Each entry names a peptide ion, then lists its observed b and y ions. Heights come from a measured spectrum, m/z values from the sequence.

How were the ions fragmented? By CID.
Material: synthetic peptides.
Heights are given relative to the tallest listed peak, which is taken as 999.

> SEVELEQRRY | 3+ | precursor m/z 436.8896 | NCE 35
182.08	348	y1
217.08	180	b2
247.65	1	y3²⁺
311.67	49	y4²⁺
316.15	18	b3
338.18	15	y2
376.20	17	y5²⁺
432.74	1	y6²⁺
486.24	4	b8²⁺
494.28	1	y3
497.26	149	y7²⁺
546.79	999	y8²⁺
558.28	3	b5
564.29	70	b9²⁺
611.31	37	y9²⁺
622.34	1	y4
687.32	7	b6
751.38	1	y5
815.38	1	b7
993.51	1	y7
1092.58	1	y8

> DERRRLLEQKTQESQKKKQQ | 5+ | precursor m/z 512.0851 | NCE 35
147.08	29	y1
186.43	3	b4³⁺
201.09	1	b3²⁺
202.12	5	y3²⁺
245.08	15	b2
263.16	2	y6³⁺
266.17	80	y4²⁺
275.14	44	y2
276.16	10	b6³⁺
279.14	12	b4²⁺
292.18	10	y7³⁺
313.85	11	b7³⁺
330.21	52	y5²⁺
335.19	12	y8³⁺
356.87	85	b8³⁺
357.19	85	b5²⁺
377.88	14	y9³⁺
394.24	163	y6²⁺
401.18	21	b3
403.23	145	y3
411.56	510	y10³⁺
413.74	26	b6²⁺
437.76	487	y7²⁺
442.25	637	b10³⁺
454.26	95	y11³⁺
470.28	201	b7²⁺
496.94	419	y12³⁺
531.32	194	y4
534.80	459	b8²⁺
539.96	91	y13³⁺
557.28	334	b4
561.64	359	b13³⁺
566.31	217	y9²⁺
577.65	31	y14³⁺
598.83	999	b9²⁺
615.35	144	y15³⁺
616.83	766	y10²⁺
633.33	187	b15³⁺
659.42	76	y5
662.88	719	b10²⁺
676.03	184	b16³⁺
680.88	73	y11²⁺
713.38	29	b5
713.40	29	b11²⁺
718.73	58	b17³⁺
719.41	63	y17³⁺
744.91	19	y12²⁺
771.45	8	y18³⁺
777.43	6	b12²⁺
787.48	13	y6
804.11	4	b19³⁺
809.43	1	y13²⁺
814.46	9	y19³⁺
826.46	6	b6
874.51	12	y7
885.47	3	b14²⁺
922.52	3	y15²⁺
949.50	2	b15²⁺
1003.55	7	y8
1013.54	3	b16²⁺
1068.59	1	b8
1077.59	2	b17²⁺
1131.61	1	y9

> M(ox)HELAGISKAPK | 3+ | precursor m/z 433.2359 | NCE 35
143.05	37	b2²⁺
147.11	66	y1
158.10	3	y3²⁺
222.15	26	y4²⁺
244.17	134	y2
264.12	17	b4²⁺
265.67	211	y5²⁺
285.10	184	b2
299.64	27	b5²⁺
315.20	173	y3
322.21	126	y6²⁺
328.15	41	b6²⁺
350.72	160	y7²⁺
384.69	142	b7²⁺
386.24	104	y8²⁺
414.14	159	b3
428.21	282	b8²⁺
443.30	180	y4
492.25	7	b9²⁺
507.30	501	y10²⁺
527.23	261	b4
527.77	261	b10²⁺
530.33	999	y5
576.30	366	b11²⁺
598.27	219	b5
643.41	50	y6
655.29	617	b6
700.44	133	y7
768.37	142	b7
771.47	15	y8
855.40	42	b8
884.56	3	y9
1054.54	4	b10

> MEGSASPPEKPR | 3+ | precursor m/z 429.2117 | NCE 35
136.59	1	y2²⁺
175.12	1	y1
200.64	1	y3²⁺
261.09	137	b2
265.16	1	y4²⁺
272.17	5	y2
313.68	4	y5²⁺
318.11	12	b3
362.21	51	y6²⁺
400.27	8	y3
405.14	14	b4
405.73	36	y7²⁺
441.25	23	y8²⁺
476.18	4	b5
484.76	28	y9²⁺
513.27	999	y10²⁺
529.31	4	y4
556.26	1	b11²⁺
563.21	34	b6
577.79	339	y11²⁺
626.36	14	y5
660.27	1	b7
723.41	20	y6
757.32	1	b8
810.45	3	y7
881.48	1	y8
886.36	1	b9

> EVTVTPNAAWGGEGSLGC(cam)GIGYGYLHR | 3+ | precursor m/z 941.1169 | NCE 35
312.18	19	y2
323.18	1	y5²⁺
330.17	9	b3
404.71	1	y6²⁺
425.26	1	y3
429.23	7	b4
433.22	2	y7²⁺
518.27	2	y9²⁺
530.28	14	b5
588.33	2	y4
598.29	3	y10²⁺
626.80	5	y11²⁺
627.33	5	b6
645.35	5	y5
683.34	5	y12²⁺
726.86	5	y13²⁺
741.38	1	b7
755.37	10	y14²⁺
808.41	4	y6
812.41	5	b8
819.89	4	y15²⁺
848.40	13	y16²⁺
865.43	91	y7
876.91	70	y17²⁺
883.45	7	b9
969.95	63	y18²⁺
978.52	2	y8
1005.47	66	y19²⁺
1035.54	5	y9
1040.99	17	y20²⁺
1069.53	5	b10
1098.01	22	y21²⁺
1126.55	4	b11
1146.53	999	y22²⁺
1183.57	6	b12
1195.57	4	y10
1197.06	626	y23²⁺
1246.59	100	y24²⁺
1252.59	4	y11
1297.12	185	y25²⁺
1312.62	2	b13
1365.67	1	y12
1369.64	1	b14
1452.71	1	y13
1456.67	1	b15
1509.73	1	y14
1569.75	1	b16
1626.78	1	b17
1638.77	1	y15
1695.79	1	y16
1752.81	1	y17
1786.81	1	b18
1843.83	1	b19

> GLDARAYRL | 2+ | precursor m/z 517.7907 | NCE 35
171.11	11	b2
257.14	3	b5²⁺
286.14	12	b3
288.20	9	y2
339.71	12	y5²⁺
357.18	41	b4
375.22	999	y6²⁺
432.74	37	y7²⁺
451.27	59	y3
452.24	281	b8²⁺
489.28	25	y8²⁺
513.28	2	b5
522.30	22	y4
584.32	7	b6
678.40	34	y5
747.38	22	b7
749.44	2	y6
864.47	2	y7
903.48	3	b8

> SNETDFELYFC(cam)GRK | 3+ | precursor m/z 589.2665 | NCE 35
202.08	75	b2
303.21	5	y2
331.12	41	b3
334.17	10	y5²⁺
360.24	3	y3
432.17	10	b4
472.24	28	y7²⁺
520.27	6	y4
536.77	45	y8²⁺
547.20	15	b5
610.30	85	y9²⁺
667.81	552	y10²⁺
694.27	3	b6
718.34	600	y11²⁺
782.86	999	y12²⁺
810.34	9	b13²⁺
823.31	7	b7
830.40	9	y6
839.88	36	y13²⁺
936.39	3	b8
943.48	1	y7
1072.52	1	y8
1099.46	1	b9
1219.59	1	y9
1334.62	1	y10

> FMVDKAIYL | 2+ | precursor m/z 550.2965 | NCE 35
279.12	341	b2
295.17	497	y2
304.19	1	y5²⁺
311.16	1	b5²⁺
346.68	1	b6²⁺
378.18	74	b3
403.22	10	b7²⁺
408.25	21	y3
411.24	13	y7²⁺
476.76	45	y8²⁺
479.29	14	y4
484.75	212	b8²⁺
493.21	41	b4
607.38	32	y5
621.31	31	b5
692.34	51	b6
722.41	252	y6
805.43	718	b7
821.48	999	y7
952.52	29	y8
968.49	352	b8

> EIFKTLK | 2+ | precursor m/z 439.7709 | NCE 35
147.11	121	y1
243.13	144	b2
245.17	1	y4²⁺
260.20	43	y2
310.18	1	b5²⁺
318.71	113	y5²⁺
361.24	175	y3
366.72	8	b6²⁺
375.25	191	y6²⁺
390.20	20	b3
489.34	132	y4
518.30	10	b4
619.34	28	b5
636.41	999	y5
732.43	132	b6
749.49	9	y6

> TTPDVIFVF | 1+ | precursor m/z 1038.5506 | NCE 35
300.16	4	b3
412.22	3	y3
415.18	9	b4
514.25	44	b5
525.31	10	y4
624.38	9	y5
627.33	142	b6
739.40	70	y6
774.40	195	b7
836.46	308	y7
873.47	999	b8
937.50	5	y8

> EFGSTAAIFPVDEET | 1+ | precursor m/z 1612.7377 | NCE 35
493.18	4	y4
522.22	6	b5
592.25	3	y5
593.26	4	b6
664.29	13	b7
689.30	457	y6
777.38	72	b8
836.37	999	y7
924.45	202	b9
949.45	101	y8
1020.49	87	y9
1021.50	18	b10
1091.53	37	y10
1120.57	82	b11
1192.57	26	y11
1235.59	40	b12
1279.61	18	y12
1336.63	74	y13
1364.64	77	b13
1483.70	3	y14
1493.68	180	b14

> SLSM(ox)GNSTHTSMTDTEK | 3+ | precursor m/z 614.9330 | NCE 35
201.12	30	b2
246.62	1	y4²⁺
276.16	2	y2
288.16	7	b3
377.20	17	y3
435.19	5	b4
456.70	10	y8²⁺
466.20	6	b9²⁺
492.21	6	b5
492.23	6	y4
516.72	8	b10²⁺
525.23	13	y9²⁺
575.76	7	y10²⁺
593.28	24	y5
606.26	32	b6
619.27	1	y11²⁺
676.28	15	b13²⁺
676.29	15	y12²⁺
693.29	2	b7
704.80	112	y13²⁺
733.80	5	b14²⁺
811.35	21	y7
821.84	999	y15²⁺
848.84	5	b16²⁺
878.38	2	y16²⁺
912.40	24	y8
1032.44	1	b10
1049.46	2	y9
1150.50	1	y10
1408.60	1	y13